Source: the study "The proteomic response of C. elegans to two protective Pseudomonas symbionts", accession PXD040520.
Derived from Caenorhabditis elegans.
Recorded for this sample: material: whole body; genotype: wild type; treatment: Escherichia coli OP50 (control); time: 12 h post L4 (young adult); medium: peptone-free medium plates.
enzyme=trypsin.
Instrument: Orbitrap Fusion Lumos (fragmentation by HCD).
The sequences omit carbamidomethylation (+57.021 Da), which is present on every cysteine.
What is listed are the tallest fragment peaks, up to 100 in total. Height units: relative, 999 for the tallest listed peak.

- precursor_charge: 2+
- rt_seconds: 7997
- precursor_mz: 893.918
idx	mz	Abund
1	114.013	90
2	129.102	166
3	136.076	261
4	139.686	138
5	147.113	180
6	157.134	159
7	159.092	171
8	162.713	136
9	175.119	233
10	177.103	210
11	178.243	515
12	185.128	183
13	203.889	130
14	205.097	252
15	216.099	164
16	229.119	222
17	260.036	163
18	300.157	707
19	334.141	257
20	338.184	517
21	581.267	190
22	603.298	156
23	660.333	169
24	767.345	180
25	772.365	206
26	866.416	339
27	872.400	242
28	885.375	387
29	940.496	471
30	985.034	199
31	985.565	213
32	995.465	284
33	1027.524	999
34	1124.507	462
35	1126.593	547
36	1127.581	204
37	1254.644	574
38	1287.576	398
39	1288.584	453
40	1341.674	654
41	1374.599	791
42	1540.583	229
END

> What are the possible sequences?
ALDISYEEVWQDYR (0.99)

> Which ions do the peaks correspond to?
Imm-Y 136.076 | a2 157.134 | Imm-W 159.092 | y1 175.119 | b2 185.128 | b3 300.157 | y2 338.184 | y4 581.267 | y5 767.345 | y6 866.416 | y7 995.465 | y8 1124.507 | y9 1287.576 | y9 isotope 1288.584 | y10 1374.599

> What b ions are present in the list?
b2 and b3.